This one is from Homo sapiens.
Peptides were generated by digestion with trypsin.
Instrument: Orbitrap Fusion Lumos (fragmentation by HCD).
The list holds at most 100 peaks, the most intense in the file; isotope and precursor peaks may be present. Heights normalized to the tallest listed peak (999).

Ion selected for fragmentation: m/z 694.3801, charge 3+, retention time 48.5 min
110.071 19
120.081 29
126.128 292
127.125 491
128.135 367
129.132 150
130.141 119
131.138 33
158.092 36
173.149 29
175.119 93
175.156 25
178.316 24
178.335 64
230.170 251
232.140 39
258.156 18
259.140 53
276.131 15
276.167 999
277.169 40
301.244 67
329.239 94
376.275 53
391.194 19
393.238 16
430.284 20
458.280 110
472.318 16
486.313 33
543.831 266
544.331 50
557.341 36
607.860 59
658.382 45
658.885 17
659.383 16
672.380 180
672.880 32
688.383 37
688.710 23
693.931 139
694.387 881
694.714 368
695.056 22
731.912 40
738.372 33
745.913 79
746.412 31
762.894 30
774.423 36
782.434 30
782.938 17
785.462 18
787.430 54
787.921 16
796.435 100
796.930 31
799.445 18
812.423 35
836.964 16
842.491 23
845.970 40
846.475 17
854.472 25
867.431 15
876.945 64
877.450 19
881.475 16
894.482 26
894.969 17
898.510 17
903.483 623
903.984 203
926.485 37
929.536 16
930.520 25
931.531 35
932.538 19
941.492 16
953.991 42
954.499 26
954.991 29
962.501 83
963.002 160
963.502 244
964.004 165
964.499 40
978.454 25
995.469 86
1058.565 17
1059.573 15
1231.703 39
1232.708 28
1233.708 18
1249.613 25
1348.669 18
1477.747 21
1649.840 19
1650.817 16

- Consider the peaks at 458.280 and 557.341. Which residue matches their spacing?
  A residue mass of 99.068, that of valine (V), matches the observed gap of 99.061.

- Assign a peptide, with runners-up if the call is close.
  {"[TMT6plex]-VEVGK[TMT6plex]DQEFTVDTR": "secure, 99%"}

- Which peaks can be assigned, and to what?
  120.081: Imm-F, 126.128: tag reporter, 127.125: tag reporter, 128.135: tag reporter, 129.132: tag reporter, 130.141: tag reporter, 131.138: tag reporter, 158.092: y1-NH3+, 175.119: y1+, 230.170: cleaved tag, 258.156: y2-H2O+, 259.140: y2-NH3+, 276.167: y2+, 277.169: y2+ iso1, 301.244: a1+, 329.239: b1+, 391.194: y3+, 430.284: a2+, 458.280: b2+, 486.313: b5++, 543.831: b6++, 544.331: b6++ iso1, 557.341: b3+, 607.860: b7++, 672.380: b8++, 672.880: b8++ iso1, 688.383: precursor-H2O+++, 738.372: y6+, 745.913: b9++, 746.412: b9++ iso1, 762.894: y11++, 787.430: b10-H2O++, 787.921: b10-NH3++, 796.435: b10++, 796.930: b10++ iso1, 812.423: y12++, 836.964: b11-H2O++, 845.970: b11++, 846.475: b11++ iso1, 867.431: y7+, 876.945: y13++, 877.450: y13++ iso1, 894.482: b12-H2O++, 894.969: b12-NH3++, 903.483: b12++, 903.984: b12++ iso1, 953.991: b13++, 954.499: b13++ iso1, 978.454: y8-NH3+, 995.469: y8+

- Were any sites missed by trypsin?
  1 left uncut: after K5.

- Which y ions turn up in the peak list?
  y1, y2, y3, y6, y7, y8, y11, y12 and y13.